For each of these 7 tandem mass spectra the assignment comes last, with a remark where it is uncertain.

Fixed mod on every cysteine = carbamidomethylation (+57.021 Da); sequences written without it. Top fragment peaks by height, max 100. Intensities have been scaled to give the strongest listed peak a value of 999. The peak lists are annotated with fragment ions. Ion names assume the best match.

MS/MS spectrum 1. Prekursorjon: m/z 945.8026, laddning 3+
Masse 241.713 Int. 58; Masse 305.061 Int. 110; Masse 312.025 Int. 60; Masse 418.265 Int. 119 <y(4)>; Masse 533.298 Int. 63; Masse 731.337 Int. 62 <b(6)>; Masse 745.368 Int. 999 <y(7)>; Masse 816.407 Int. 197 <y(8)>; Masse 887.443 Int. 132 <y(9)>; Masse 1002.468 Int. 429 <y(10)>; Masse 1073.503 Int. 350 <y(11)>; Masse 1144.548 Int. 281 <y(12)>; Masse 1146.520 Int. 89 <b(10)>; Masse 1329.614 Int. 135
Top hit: VDDKLCSWAAFTALLAADAAPDDGTIK - high
Formula: C125H195N31O42S; Calculated monoisotopic mass: 2834.3797 Da

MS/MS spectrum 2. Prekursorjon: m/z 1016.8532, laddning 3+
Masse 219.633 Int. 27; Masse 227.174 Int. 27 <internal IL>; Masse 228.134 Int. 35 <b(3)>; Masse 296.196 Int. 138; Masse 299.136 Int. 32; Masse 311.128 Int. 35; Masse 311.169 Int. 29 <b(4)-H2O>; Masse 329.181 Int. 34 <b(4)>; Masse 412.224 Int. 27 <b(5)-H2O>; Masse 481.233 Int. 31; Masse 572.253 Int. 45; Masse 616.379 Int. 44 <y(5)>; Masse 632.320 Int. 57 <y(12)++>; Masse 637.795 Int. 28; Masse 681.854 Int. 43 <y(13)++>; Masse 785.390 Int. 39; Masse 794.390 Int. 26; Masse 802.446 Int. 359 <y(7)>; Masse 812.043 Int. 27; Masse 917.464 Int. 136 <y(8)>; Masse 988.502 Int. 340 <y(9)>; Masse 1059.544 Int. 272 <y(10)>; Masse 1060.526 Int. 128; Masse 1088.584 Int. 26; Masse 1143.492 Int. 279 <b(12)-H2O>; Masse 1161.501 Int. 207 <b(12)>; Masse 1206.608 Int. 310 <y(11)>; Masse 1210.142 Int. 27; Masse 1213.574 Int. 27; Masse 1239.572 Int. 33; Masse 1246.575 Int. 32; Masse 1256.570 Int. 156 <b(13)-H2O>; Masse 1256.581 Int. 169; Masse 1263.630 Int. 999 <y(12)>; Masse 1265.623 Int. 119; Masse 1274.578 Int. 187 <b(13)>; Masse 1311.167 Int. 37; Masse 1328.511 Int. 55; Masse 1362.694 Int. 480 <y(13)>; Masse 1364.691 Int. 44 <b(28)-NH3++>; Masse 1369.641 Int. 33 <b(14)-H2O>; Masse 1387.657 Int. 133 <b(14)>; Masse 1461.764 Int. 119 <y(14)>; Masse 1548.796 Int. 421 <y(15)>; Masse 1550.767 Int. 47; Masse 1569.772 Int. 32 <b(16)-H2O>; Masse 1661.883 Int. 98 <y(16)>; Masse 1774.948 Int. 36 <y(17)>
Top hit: IGGTTSNQDDATILLSVVGFAADGEALKER - very high
Formula: C130H214N36O48; Calculated monoisotopic mass: 3047.5411 Da

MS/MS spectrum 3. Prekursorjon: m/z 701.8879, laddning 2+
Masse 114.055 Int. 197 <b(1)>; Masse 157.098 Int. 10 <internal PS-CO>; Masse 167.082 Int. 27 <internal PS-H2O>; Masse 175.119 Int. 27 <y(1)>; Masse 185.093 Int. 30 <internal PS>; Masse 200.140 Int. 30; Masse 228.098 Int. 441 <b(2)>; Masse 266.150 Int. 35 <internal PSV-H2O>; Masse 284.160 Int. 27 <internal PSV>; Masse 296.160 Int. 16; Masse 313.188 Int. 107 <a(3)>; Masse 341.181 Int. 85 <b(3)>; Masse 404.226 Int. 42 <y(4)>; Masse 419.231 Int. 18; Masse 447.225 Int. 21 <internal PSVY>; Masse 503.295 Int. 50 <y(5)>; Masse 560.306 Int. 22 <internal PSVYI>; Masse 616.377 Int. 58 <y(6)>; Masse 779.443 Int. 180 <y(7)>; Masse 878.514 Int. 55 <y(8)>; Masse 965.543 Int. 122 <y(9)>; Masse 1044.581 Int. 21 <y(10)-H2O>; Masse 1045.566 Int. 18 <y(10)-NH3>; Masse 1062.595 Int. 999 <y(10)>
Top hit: (ac)-ANLPSVYIVSAAR - very high
Formula: C63H103N17O19; Calculated monoisotopic mass: 1401.7616 Da; Species: Verticillium dahliae

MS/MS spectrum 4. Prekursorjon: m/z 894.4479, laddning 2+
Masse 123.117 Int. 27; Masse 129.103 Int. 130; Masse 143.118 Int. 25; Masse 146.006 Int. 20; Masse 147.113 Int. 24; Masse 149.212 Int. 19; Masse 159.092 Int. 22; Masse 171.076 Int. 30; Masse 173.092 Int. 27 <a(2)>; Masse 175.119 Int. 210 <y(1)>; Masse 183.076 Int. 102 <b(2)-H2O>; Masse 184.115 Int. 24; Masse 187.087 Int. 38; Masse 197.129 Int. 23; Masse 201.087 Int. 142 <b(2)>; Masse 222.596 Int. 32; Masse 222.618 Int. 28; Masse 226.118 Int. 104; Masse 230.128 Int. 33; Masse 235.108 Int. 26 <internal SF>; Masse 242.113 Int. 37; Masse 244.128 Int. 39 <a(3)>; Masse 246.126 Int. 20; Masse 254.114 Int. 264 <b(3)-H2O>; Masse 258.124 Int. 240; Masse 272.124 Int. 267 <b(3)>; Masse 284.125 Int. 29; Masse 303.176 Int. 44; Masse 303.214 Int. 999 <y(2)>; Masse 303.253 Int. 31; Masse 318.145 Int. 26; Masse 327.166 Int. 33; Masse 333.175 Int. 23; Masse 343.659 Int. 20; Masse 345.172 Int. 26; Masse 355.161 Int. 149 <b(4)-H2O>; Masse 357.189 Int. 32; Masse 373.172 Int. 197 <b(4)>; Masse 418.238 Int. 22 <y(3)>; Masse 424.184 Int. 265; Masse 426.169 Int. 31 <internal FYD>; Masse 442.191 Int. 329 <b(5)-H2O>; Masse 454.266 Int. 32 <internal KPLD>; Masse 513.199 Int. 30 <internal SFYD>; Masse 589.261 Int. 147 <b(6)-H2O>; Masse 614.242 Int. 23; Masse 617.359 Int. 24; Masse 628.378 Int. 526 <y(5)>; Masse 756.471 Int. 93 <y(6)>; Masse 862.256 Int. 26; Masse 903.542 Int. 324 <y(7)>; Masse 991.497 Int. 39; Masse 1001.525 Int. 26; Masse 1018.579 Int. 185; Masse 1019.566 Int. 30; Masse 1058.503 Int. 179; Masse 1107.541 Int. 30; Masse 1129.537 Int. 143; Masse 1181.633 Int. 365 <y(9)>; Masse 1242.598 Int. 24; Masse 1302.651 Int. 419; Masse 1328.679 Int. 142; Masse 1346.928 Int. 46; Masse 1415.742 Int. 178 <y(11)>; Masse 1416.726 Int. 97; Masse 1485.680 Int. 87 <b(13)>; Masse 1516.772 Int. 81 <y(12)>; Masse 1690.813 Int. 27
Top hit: (ac)-ASATSFYDFKPLDKR - very high
Formula: C82H122N20O25; Calculated monoisotopic mass: 1786.8890 Da

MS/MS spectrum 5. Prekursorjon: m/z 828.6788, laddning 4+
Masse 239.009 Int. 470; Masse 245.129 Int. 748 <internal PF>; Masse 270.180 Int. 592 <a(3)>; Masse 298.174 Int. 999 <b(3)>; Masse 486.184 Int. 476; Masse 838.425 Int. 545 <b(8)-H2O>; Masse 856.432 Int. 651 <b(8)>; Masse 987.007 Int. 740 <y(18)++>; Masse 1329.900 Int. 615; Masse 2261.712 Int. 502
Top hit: (ac)-AAILDDKSPICIPFILEHLADHLAAEGPDK - low

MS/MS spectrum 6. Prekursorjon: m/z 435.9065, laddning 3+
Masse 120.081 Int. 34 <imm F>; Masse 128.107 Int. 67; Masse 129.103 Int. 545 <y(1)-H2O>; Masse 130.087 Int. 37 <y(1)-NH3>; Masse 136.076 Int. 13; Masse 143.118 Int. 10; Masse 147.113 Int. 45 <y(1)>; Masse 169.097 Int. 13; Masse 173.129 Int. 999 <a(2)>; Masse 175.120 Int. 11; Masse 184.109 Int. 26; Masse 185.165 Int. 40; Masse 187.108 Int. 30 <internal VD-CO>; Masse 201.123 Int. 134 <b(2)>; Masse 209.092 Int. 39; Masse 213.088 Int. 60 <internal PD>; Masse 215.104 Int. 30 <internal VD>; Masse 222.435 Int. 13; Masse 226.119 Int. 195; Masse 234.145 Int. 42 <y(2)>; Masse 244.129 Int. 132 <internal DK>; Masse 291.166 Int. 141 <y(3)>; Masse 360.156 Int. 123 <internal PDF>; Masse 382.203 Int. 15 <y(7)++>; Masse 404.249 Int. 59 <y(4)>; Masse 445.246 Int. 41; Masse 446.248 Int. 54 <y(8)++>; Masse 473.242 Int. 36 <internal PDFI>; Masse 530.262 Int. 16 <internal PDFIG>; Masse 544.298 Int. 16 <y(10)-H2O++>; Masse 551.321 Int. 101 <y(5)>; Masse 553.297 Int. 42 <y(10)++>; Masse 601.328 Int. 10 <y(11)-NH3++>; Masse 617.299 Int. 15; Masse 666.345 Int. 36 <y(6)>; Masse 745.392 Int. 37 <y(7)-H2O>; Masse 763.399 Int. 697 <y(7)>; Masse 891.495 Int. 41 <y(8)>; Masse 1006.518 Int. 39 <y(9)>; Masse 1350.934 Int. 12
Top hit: SLVDKPDFIGSK - very high
Formula: C59H96N14O19; Calculated monoisotopic mass: 1304.6976 Da; Species: Verticillium dahliae

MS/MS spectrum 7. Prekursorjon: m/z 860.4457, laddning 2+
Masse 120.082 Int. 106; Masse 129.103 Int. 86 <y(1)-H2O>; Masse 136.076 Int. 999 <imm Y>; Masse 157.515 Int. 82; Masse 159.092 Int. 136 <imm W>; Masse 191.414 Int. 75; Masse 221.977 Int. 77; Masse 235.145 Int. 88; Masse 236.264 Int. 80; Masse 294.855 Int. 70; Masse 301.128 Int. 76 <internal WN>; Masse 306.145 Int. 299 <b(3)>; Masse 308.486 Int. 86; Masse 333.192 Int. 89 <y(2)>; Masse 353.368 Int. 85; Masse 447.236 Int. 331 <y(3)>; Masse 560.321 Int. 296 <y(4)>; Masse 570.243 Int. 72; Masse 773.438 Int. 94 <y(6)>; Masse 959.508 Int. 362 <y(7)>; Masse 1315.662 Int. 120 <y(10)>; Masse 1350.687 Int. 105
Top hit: AAYVENIWNVINWK - very high
Formula: C82H118N20O21; Calculated monoisotopic mass: 1718.8780 Da; Species: Verticillium dahliae

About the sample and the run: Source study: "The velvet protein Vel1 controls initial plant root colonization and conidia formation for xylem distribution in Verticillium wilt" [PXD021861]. The sample was prepared from Verticillium dahliae JR2. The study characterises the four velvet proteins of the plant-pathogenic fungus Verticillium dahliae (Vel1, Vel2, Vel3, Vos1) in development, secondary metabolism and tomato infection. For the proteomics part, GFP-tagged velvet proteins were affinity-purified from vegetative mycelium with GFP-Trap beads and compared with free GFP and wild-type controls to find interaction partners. The digestion used trypsin. The mass spectrometer used for acquisition was Q Exactive HF. Where isotope peaks gave a fragment's charge, it was converted to its singly charged m/z.